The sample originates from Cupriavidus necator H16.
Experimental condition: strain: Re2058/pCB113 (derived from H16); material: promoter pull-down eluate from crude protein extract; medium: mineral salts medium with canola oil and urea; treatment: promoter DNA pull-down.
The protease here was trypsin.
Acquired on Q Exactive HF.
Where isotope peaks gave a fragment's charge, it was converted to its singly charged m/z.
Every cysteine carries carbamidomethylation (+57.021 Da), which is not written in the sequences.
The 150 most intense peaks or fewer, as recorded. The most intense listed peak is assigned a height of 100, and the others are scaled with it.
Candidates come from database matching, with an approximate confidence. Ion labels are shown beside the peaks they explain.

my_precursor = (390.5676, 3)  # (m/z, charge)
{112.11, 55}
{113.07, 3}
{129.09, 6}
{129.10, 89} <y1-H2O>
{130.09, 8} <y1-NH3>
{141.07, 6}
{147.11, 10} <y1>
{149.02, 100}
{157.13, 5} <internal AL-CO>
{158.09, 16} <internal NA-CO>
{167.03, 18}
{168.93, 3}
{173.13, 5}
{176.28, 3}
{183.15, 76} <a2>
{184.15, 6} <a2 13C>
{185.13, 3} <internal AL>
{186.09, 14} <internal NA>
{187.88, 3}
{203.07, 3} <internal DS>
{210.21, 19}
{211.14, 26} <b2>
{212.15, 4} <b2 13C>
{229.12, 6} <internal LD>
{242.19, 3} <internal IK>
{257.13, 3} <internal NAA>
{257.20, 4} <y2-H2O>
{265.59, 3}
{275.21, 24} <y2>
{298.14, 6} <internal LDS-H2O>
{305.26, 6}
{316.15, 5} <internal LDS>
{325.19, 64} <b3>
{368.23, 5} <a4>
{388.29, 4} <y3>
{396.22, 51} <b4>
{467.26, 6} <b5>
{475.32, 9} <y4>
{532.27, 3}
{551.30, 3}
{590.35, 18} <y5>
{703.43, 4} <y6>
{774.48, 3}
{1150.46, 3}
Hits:
1) (+26)-ALNAALDSIKK (prob. 90%)
Modified residues: an acetaldehyde adduct on the N-terminus | Matched intensity: 66% | Species: Cupriavidus necator | Precursor neutral mass: 1168.681 Da | Stretches of unproven order: A1-L2